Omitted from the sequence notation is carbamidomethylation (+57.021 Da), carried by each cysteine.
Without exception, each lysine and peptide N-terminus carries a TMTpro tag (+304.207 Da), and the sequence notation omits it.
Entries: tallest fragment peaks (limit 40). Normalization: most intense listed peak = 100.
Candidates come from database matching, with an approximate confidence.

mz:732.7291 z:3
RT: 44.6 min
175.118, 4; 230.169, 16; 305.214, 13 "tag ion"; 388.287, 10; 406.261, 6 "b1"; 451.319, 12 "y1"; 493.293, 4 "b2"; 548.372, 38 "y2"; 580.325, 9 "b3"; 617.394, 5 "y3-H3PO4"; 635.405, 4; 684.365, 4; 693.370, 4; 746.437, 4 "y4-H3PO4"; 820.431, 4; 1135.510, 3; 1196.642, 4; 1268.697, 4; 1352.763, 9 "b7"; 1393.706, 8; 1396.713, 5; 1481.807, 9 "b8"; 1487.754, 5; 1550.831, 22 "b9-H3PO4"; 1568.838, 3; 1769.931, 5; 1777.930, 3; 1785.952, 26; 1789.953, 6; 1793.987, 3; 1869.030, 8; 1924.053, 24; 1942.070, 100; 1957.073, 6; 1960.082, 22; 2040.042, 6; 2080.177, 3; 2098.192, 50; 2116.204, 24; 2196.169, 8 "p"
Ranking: {"TSSPNKEES(+79.97)PK": "99%"}
Modified residues: phosphorylation on S9
Calculated monoisotopic mass: 2195.1657 Da
Mass error: -0.1 ppm
Share of listed intensity explained: 27%
Source protein: Poly(A) polymerase alpha (Papola, Q61183)
Residues: 646-656
Neutral mass: 2195.165 Da
Stretches of unproven order: P4-E7

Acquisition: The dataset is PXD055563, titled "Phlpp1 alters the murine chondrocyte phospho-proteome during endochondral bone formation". Source species: Mus musculus. Conditions of this sample: material: chondrocytes; extract: phosphopeptide enriched (Fe-NTA); fraction: 12. Proteolysis was carried out with trypsin. Mass spectrometer: Orbitrap Fusion Lumos.